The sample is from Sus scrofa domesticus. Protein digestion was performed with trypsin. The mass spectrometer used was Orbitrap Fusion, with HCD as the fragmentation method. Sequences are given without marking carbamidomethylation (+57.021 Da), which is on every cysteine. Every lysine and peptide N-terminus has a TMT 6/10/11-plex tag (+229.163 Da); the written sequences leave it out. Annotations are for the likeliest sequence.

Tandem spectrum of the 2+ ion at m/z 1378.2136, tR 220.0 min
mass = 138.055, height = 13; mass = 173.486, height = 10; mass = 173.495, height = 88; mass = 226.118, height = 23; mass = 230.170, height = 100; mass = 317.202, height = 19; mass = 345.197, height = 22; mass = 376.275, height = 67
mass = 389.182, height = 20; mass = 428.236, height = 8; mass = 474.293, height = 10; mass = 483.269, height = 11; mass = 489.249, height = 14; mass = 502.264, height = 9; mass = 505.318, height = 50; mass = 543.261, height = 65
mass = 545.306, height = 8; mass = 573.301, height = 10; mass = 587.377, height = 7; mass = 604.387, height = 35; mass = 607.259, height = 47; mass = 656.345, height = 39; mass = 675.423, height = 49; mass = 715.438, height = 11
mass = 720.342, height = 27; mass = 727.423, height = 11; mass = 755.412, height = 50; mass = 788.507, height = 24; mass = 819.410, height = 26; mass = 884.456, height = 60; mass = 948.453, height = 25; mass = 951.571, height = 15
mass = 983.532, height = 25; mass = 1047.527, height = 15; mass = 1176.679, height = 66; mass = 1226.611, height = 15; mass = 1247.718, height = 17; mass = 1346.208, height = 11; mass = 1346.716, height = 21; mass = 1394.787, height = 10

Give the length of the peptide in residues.
20 amino acid residues.

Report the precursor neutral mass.
A neutral mass of 2754.413 Da follows from (m/z − 1.00728) × 2.

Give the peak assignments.
y1 at 376.275, y2 at 505.318, y3 at 604.387, y4 at 675.423, y5 at 788.507, y6 at 951.571, y8 at 1176.679, y9 at 1247.718, y10 at 1394.787, b1 at 345.197, b3 at 607.259, b4 at 720.342, b5 at 819.410, b6 at 948.453, b7 at 1047.527, b2-CH4SO at 428.236, b3-CH4SO at 543.261, b4-CH4SO at 656.345, b5-CH4SO at 755.412, b6-CH4SO at 884.456, b9-CH4SO at 1226.611, a1 at 317.202, p-CH4SO 2+ at 1346.208, int PQ at 226.118, int PQY at 389.182, int PQYL at 502.264, int PQYLA at 573.301, cleaved tag at 230.170, p-CH4SO 2+ M+1 at 1346.716

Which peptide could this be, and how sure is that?
DM[Oxidation]DLVEVNEAFAPQYLAVEK 0.99